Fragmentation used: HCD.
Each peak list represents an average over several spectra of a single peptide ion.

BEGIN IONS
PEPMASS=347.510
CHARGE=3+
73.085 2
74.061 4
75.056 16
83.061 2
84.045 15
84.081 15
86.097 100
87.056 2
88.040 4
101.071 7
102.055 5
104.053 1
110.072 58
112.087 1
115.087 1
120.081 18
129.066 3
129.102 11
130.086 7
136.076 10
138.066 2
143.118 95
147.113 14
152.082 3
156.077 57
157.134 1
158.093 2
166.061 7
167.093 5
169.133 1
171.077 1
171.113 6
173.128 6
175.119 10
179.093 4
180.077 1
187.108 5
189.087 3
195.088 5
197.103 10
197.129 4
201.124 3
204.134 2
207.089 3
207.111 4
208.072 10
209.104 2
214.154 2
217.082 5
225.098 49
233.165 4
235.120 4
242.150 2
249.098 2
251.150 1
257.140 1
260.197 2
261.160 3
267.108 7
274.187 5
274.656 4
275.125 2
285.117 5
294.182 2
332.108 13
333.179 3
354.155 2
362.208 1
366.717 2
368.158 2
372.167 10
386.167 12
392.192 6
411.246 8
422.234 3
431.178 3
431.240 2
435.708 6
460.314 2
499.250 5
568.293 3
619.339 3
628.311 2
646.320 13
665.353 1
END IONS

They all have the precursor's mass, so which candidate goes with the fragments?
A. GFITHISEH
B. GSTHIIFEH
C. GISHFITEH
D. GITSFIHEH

Answer: C

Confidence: confident, 99%
What each peak is: y1 +H at 156.077 | y2 +E at 285.117 | y3 +T at 386.167 | y4 +I at 499.250 | y5 +F at 646.320 | y6++ +H at 392.192 | y7++ +S at 435.708 | b2 +GI at 171.113 | y1-H2O at 138.066 | y2-H2O at 267.108 | y3-H2O at 368.158 | y5-H2O at 628.311 | a2 at 143.118 | IS-CO internal at 173.128 | SH-CO internal at 197.103 | IS internal at 201.124 | SH-H2O internal at 207.089 | SH internal at 225.098 | FI-CO internal at 233.165 | FI internal at 261.160 | SHF-H2O internal at 354.155 | FIT internal at 362.208 | SHF internal at 372.167 | imm T at 74.061 | imm E-H2O at 84.045 | imm L/I at 86.097 | imm E at 102.055 | imm H at 110.072 | imm F at 120.081